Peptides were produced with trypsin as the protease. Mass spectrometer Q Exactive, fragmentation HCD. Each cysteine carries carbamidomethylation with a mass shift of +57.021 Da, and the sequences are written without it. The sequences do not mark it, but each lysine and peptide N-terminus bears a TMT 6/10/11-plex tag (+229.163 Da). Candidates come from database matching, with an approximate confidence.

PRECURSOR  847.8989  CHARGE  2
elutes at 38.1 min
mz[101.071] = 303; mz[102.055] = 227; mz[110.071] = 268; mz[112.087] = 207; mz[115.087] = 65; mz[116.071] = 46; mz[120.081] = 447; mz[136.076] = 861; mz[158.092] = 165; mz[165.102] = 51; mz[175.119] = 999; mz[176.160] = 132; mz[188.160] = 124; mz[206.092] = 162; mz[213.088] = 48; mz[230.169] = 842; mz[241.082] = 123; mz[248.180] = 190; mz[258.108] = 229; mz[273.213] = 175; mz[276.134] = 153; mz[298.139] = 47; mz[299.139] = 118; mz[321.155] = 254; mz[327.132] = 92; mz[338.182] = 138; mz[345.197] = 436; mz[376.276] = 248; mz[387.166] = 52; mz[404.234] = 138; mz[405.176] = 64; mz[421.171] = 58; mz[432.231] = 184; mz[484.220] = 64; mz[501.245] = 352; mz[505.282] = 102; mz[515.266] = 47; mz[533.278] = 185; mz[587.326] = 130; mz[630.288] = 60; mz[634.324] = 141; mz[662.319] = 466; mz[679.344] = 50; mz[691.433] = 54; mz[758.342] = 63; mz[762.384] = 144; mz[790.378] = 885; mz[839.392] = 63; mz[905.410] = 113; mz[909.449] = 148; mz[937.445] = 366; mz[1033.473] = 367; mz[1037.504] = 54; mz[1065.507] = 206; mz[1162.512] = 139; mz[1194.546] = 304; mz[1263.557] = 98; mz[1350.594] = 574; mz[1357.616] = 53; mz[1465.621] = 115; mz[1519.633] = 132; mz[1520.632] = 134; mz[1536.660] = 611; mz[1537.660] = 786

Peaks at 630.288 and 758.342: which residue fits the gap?
Taking the difference yields 128.054, in agreement with glutamine (Q), residue mass 128.059.

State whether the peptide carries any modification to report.
No, none to report.

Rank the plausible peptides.
DSTEQFQEYYR
Certainty: very strong, 99%

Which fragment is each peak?
Imm-Q = 101.071, Imm-E = 102.055, Imm-R-NH3 = 112.087, Imm-F = 120.081, Imm-Y = 136.076, y1-NH3 = 158.092, y1 = 175.119, whole tag = 230.169, int(EQ) = 258.108, int(QF) = 276.134, int(YY-CO) = 299.139, y2-NH3 = 321.155, int(YY) = 327.132, y2 = 338.182, b1 = 345.197, int(EQF-H2O) = 387.166, a2 = 404.234, int(EQF) = 405.176, int(QEY) = 421.171, b2 = 432.231, y3-NH3 = 484.220, y3 = 501.245, a3 = 505.282, b3-H2O = 515.266, b3 = 533.278, y4 = 630.288, a4 = 634.324, b4 = 662.319, y5 = 758.342, a5 = 762.384, b5 = 790.378, y6 = 905.410, a6 = 909.449, b6 = 937.445, y7 = 1033.473, a7 = 1037.504, b7 = 1065.507, y8 = 1162.512, b8 = 1194.546, y9 = 1263.557, y10 = 1350.594, b9 = 1357.616

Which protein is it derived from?
WD repeat-containing protein 47 (WDR47, O94967), residues 421 to 431.

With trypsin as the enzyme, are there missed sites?
None present.

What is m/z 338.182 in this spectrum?
The m/z 338.182 peak is y2, meaning the last 2 residues (YR), charge 1+.

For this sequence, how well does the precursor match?
Expected m/z 847.8966; deviation +2.7 ppm.